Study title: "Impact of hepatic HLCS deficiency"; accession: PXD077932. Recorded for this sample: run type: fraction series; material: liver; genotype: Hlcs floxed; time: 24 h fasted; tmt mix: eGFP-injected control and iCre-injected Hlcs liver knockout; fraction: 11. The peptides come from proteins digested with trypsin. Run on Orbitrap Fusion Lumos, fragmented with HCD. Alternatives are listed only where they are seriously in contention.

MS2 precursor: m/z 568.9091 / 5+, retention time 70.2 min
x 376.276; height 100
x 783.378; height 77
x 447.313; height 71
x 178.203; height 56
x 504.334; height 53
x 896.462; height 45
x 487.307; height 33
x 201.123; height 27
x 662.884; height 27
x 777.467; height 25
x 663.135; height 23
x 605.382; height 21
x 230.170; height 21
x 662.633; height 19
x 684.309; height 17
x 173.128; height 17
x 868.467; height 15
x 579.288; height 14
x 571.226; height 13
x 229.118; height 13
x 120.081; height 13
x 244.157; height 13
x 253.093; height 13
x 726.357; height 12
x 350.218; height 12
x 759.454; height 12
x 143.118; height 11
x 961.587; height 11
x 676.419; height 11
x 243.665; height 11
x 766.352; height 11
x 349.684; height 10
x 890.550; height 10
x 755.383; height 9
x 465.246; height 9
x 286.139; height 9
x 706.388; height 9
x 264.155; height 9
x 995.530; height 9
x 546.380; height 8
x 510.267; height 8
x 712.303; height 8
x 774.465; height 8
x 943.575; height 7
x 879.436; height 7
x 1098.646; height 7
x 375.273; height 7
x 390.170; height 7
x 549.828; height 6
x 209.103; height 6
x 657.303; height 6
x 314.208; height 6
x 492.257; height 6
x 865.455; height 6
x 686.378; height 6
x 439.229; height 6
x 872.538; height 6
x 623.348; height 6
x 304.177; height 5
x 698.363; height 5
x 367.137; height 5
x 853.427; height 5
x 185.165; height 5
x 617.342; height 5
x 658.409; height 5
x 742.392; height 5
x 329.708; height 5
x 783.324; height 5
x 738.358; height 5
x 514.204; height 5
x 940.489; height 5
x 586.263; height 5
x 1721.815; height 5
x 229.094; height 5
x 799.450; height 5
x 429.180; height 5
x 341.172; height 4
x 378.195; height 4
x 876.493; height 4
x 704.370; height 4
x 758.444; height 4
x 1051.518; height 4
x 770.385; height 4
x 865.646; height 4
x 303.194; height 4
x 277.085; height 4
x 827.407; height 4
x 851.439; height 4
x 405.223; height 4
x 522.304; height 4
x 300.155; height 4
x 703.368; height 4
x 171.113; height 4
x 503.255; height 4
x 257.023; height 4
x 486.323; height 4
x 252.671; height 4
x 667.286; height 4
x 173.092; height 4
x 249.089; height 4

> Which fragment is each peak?
y1 +K(tmt)	376.276
y2 +Q	504.334
y2++	252.671
y3 +T	605.382
y3++	303.194
y4 +A	676.419
y5 +T	777.467
y6 +I	890.550
y7 +A	961.587
y8 +H	1098.646
y8++	549.828
b3 +VIH	350.218
b4 +D	465.246
b5 +N	579.288
b6 +F	726.357
b7 +G	783.378
b8 +I	896.462
b9 +V	995.530
y2-H2O	486.323
y2-NH3	487.307
y2-NH3++	244.157
y4-H2O	658.409
y4-H2O++	329.708
y5-H2O	759.454
y6-H2O	872.538
y7-H2O	943.575
b7-NH3	766.352
b8-NH3	879.436
a2	185.165
a6	698.363
a7	755.383
a8	868.467
internal-GI-CO	143.118
internal-GI	171.113
internal-TA	173.092
internal-TV-CO	173.128
internal-TV	201.123
internal-HA	209.103
internal-VE	229.118
internal-M(ox)T	249.089
internal-HD	253.093
internal-VEG	286.139
internal-EGL	300.155
internal-HDN	367.137
internal-TTVH	439.229
internal-HDNF	514.204
imm(F)	120.081
cleaved tag	230.170

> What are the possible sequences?
VIHDNFGIVEGLM(ox)TTVHAITATQK(tmt), near certain